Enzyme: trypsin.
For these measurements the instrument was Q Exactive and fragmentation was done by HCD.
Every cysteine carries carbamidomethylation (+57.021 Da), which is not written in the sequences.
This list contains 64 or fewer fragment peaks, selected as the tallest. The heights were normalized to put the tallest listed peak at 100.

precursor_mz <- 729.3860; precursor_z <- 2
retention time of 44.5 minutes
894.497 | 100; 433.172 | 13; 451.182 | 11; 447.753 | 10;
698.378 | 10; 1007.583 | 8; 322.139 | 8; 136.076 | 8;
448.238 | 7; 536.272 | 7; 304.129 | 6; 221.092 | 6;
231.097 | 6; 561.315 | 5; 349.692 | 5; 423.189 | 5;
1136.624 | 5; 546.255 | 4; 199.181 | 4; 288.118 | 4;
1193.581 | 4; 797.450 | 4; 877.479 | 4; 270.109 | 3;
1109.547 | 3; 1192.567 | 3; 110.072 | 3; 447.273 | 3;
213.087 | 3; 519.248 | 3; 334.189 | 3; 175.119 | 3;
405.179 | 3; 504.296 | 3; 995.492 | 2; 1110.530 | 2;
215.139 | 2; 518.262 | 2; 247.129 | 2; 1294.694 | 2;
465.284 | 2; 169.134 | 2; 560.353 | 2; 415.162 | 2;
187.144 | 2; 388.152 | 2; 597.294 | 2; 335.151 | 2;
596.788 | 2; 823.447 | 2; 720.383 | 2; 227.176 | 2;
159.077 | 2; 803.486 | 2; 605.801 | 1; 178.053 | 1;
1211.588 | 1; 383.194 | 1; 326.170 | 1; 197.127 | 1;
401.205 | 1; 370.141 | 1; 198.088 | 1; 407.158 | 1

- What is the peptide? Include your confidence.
  YGTEIPVHILCR [good, 90%]

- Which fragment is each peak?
  110.072 -> imm H; 136.076 -> imm Y; 159.077 -> int GT; 169.134 -> int PV-CO; 175.119 -> y1; 197.127 -> int PV; 199.181 -> int IL-CO; 213.087 -> int TE-H2O; 221.092 -> b2; 227.176 -> int IL; 231.097 -> int TE; 270.109 -> int GTE-H2O; 288.118 -> int GTE; 304.129 -> b3-H2O; 322.139 -> b3; 334.189 -> int PVH; 335.151 -> y2; 401.205 -> int GTEI; 423.189 -> a4; 433.172 -> b4-H2O; 447.273 -> int IPVH; 447.753 -> y7²⁺; 448.238 -> y3; 451.182 -> b4; 504.296 -> y8²⁺; 546.255 -> b5-H2O; 560.353 -> int PVHIL; 561.315 -> y4; 698.378 -> y5; 720.383 -> precursor-H2O²⁺; 797.450 -> y6; 877.479 -> y7-NH3; 894.497 -> y7; 1007.583 -> y8; 1136.624 -> y9; 1294.694 -> y11

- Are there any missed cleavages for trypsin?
  None were missed.